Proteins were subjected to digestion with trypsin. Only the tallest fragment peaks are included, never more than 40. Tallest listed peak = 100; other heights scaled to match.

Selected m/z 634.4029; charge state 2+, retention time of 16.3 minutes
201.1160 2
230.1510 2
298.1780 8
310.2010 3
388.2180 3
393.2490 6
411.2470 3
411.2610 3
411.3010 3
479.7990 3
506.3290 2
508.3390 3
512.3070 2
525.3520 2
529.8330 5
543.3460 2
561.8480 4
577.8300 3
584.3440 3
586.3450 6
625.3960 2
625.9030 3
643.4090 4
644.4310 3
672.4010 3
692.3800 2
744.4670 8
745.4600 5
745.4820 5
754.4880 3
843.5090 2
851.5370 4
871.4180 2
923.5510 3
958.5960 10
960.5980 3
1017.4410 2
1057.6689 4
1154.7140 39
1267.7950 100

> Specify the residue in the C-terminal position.
K, lysine.

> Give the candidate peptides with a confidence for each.
IPVTITKPTAVK (prob. 0.99)

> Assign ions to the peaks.
298.1780 internal PVT, 393.2490 b4-H2O, 411.2610 b4, 479.7990 y9^2, 506.3290 b5-H2O, 512.3070 internal PVTIT, 625.3960 b6, 643.4090 y6, 744.4670 y7, 958.5960 y9, 1057.6689 y10, 1154.7140 y11, 1267.7950 p

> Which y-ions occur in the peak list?
y6, y7, y9, y10 and y11.

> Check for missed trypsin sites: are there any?
Zero missed sites.

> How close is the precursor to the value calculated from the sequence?
The calculated m/z comes out at 634.4028, for an error of +0.1 ppm.